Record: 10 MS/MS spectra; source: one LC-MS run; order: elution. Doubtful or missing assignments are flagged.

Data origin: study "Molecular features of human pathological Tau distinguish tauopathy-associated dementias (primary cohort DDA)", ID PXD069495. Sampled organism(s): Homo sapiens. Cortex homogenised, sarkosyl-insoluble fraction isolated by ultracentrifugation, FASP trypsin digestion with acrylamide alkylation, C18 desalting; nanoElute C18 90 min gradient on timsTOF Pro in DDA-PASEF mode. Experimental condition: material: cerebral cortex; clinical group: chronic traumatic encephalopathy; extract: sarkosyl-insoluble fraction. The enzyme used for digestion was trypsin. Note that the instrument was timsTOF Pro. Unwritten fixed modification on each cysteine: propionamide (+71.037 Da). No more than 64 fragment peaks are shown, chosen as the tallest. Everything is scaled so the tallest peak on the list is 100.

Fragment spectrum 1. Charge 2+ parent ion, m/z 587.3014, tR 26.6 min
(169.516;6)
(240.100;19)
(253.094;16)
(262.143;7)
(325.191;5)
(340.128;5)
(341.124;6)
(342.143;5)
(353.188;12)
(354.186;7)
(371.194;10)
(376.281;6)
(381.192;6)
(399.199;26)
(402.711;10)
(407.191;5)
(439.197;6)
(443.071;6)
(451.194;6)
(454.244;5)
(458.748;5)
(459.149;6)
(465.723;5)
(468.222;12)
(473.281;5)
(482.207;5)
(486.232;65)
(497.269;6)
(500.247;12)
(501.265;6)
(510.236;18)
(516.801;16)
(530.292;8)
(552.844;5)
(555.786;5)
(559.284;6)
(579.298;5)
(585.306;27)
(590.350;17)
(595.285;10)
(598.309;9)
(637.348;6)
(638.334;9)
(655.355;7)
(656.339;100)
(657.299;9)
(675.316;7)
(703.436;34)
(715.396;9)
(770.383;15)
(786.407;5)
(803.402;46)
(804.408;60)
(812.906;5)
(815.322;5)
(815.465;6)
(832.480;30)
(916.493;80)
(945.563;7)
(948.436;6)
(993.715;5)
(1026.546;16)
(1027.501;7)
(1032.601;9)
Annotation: {"b2-H2O": 240.100, "internal-HD": 253.094, "y2": 262.143, "internal-SHD": 340.128, "b3-H2O": 353.188, "b3": 371.194, "y3-H2O": 381.192, "y3": 399.199, "internal-VSHD": 439.197, "y8 2+": 458.748, "y4-H2O": 468.222, "y4": 486.232, "b4-H2O": 500.247, "y5": 585.306, "y6-H2O": 638.334, "y6": 656.339, "y7": 803.402, "y8": 916.493, "y9-H2O": 1026.546, "b9": 1027.501}
Best candidate: EQLFAVSHDK
Estimated confidence: near certain
Also possible: none in contention

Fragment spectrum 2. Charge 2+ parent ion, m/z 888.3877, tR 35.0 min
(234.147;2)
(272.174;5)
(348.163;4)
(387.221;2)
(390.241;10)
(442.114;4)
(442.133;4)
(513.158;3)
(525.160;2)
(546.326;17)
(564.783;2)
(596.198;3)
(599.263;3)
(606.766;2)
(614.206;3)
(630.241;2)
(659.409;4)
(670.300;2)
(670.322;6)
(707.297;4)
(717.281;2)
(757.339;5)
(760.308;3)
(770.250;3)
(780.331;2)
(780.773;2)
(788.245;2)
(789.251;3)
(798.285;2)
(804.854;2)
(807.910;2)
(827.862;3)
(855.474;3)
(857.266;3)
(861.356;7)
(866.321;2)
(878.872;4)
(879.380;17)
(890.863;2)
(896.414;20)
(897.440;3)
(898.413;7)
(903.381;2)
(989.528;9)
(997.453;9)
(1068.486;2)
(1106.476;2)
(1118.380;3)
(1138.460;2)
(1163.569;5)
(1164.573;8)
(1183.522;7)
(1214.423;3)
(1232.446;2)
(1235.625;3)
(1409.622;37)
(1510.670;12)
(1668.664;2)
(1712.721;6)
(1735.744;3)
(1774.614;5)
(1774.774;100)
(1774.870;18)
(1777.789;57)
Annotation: none made
Best candidate: no confident match

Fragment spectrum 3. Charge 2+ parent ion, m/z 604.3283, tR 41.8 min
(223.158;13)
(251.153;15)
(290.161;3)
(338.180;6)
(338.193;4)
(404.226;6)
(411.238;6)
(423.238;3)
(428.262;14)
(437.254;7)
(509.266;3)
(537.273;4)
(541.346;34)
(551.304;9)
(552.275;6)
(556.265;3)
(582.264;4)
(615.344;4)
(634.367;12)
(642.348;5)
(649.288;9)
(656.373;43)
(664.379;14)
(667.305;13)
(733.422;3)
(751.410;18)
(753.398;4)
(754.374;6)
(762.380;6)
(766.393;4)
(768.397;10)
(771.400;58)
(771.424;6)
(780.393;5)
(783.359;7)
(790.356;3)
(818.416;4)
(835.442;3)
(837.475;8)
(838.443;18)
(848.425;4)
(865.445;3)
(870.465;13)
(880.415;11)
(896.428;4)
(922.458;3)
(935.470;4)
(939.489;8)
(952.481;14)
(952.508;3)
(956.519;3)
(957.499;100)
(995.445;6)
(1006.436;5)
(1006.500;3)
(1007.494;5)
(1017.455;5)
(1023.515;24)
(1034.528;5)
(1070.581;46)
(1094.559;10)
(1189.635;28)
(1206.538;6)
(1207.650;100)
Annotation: {"y3": 404.226, "y5": 664.379, "y6": 751.410, "y7": 838.443, "y8": 952.481, "y9-NH3": 1006.500, "y9": 1023.515, "y10": 1094.559, "p": 1207.650}
Best candidate: LAANSSLFTQR
Estimated confidence: very likely
Also possible: none in contention

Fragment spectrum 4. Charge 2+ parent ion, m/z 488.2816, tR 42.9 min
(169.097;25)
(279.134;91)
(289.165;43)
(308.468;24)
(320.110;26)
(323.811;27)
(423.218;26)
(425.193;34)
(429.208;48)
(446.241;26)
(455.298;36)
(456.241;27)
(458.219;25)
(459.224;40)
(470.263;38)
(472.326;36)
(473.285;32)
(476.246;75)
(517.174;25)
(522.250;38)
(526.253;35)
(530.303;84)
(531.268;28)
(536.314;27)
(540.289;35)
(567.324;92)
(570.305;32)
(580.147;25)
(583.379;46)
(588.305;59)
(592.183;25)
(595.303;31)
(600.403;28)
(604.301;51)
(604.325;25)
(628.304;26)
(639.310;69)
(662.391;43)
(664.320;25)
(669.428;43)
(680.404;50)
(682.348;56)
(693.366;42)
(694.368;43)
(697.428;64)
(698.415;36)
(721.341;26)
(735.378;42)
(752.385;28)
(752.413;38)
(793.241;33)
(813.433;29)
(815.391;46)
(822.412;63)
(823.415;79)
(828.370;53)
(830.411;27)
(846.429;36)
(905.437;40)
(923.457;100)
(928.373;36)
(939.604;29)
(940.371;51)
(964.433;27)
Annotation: none made
Best candidate: unknown

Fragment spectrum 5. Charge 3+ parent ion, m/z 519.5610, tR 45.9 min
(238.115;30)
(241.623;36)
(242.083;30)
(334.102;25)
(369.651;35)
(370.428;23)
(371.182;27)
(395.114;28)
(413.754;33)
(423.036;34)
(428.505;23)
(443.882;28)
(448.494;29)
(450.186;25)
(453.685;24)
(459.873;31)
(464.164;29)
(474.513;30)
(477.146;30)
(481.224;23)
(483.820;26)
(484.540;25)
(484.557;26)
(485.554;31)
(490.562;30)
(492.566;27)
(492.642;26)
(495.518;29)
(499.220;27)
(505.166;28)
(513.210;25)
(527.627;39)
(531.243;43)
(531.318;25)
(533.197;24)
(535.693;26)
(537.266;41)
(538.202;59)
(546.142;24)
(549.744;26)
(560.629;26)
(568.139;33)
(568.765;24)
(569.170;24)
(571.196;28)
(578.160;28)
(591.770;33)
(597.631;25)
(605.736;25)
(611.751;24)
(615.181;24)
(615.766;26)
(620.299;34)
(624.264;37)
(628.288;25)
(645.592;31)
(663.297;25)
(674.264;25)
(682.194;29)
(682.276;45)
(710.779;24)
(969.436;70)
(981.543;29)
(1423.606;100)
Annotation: none made
Best candidate: unassigned

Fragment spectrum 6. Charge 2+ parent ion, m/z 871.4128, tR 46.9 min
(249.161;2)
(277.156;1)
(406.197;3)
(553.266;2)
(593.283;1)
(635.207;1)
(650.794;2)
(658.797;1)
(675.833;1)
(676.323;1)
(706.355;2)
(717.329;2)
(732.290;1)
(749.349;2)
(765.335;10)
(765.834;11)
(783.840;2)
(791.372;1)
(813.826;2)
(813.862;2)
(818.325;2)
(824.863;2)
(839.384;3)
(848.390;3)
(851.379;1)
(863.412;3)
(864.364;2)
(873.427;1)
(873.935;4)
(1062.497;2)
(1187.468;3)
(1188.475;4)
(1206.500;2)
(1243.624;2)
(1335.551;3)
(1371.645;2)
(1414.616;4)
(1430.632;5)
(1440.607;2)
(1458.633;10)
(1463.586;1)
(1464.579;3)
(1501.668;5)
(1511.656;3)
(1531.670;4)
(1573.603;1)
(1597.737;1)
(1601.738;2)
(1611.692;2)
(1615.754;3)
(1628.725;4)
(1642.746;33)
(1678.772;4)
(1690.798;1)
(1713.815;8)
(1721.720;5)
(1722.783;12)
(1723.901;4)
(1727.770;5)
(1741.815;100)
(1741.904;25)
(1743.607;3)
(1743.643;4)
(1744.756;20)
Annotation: none made
Best candidate: no reliable match

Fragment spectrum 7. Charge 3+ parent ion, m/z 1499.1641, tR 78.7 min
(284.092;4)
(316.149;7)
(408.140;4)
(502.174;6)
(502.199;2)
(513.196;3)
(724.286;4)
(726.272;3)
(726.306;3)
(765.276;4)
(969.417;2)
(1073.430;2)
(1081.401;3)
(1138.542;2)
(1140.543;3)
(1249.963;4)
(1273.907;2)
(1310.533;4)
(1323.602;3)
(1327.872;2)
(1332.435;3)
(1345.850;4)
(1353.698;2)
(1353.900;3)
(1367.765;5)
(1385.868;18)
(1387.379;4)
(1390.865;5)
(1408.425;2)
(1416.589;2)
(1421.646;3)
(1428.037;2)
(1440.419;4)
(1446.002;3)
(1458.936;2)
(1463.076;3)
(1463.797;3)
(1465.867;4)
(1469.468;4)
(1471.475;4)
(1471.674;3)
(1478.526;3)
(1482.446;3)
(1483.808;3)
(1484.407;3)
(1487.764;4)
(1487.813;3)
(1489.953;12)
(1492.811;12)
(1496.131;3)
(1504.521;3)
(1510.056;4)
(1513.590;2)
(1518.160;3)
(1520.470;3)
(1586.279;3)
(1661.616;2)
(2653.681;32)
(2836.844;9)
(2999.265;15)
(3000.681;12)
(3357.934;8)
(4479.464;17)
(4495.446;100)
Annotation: none made
Best candidate: unknown

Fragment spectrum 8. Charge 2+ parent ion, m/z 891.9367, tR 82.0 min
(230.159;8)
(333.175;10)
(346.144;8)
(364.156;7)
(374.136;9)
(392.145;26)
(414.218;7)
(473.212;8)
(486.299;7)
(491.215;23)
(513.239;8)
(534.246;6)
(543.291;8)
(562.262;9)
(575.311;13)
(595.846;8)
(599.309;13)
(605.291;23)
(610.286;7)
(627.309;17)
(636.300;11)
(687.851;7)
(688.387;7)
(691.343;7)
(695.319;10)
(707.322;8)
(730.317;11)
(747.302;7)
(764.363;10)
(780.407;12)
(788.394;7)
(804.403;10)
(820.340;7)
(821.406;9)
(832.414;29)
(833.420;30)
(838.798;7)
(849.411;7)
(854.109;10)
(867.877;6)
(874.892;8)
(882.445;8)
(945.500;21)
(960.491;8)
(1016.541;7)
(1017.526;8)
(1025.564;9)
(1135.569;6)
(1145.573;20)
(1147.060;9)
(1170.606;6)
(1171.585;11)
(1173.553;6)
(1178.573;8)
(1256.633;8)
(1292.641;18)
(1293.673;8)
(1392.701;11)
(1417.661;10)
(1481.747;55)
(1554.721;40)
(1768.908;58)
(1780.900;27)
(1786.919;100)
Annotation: none made
Best candidate: no confident match

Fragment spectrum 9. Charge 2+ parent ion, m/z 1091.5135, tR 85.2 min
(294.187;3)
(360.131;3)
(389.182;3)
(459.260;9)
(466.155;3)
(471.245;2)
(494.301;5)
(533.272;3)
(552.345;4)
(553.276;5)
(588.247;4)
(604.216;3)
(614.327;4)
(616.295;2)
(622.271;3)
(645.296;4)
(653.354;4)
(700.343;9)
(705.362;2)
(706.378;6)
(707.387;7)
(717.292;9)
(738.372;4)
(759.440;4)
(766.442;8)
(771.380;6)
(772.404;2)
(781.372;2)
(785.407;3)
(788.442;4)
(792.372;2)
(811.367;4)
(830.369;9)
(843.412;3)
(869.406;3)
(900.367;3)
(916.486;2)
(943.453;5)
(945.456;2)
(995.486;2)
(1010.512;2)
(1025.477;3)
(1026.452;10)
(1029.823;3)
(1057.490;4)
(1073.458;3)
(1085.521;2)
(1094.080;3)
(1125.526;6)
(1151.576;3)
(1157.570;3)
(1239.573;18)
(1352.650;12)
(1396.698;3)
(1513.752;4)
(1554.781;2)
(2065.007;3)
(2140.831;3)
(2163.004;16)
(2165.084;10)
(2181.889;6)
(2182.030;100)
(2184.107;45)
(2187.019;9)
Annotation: none made
Best candidate: unknown

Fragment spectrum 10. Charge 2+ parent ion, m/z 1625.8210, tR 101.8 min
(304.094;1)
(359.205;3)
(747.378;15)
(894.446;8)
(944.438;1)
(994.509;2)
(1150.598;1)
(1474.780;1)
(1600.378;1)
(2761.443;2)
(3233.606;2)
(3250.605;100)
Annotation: none made
Best candidate: unassigned